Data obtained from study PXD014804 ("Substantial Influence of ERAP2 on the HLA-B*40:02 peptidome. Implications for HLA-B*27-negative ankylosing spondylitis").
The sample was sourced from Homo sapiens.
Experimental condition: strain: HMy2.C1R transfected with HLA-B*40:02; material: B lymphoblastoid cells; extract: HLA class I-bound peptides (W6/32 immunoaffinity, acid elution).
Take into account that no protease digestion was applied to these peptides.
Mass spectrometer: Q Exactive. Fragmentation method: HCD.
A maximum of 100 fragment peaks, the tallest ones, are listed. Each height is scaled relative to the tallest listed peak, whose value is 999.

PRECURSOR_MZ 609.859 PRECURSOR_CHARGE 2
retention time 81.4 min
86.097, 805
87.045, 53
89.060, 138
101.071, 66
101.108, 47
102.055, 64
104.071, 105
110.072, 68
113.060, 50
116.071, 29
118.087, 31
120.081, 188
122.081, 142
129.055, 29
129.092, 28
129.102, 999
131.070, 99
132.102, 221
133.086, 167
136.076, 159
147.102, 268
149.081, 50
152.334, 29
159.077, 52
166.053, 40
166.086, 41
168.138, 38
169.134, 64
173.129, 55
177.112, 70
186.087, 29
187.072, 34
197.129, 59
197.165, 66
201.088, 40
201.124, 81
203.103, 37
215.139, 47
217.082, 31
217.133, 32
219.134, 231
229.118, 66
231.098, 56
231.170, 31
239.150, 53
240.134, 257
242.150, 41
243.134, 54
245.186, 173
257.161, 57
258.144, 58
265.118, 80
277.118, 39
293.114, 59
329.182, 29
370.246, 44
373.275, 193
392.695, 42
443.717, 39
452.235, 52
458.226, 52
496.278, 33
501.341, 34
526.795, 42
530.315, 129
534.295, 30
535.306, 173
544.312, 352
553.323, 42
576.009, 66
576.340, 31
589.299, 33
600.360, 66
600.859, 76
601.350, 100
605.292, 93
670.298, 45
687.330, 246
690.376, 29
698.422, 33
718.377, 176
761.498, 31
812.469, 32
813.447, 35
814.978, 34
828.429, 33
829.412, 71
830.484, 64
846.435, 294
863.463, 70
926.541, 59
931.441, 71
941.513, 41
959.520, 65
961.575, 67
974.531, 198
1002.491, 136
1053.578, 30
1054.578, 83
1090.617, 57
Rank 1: KEAEFLQKLL 99%
Mods: none | Theoretical neutral mass: 1217.7020 Da | Explained intensity: 39% | Cleavages seen: 9 of 9 | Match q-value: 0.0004 | Neutral mass: 1217.703 Da | Order not shown by the fragments: none
Peaks accounted for:
86.097,L/I immonium
101.071,Q immonium
101.108,a1
102.055,E immonium
120.081,F immonium
132.102,y1
240.134,b2-H2O
245.186,y2
258.144,b2
329.182,b3
370.246,int. LQK
458.226,b4
501.341,y4
535.306,b9-H2O++
544.312,b9++
600.859,p-H2O++
601.350,p-NH3++
605.292,b5
718.377,b6
761.498,y6
828.429,b7-H2O
829.412,b7-NH3
846.435,b7
961.575,y8
974.531,b8
1090.617,y9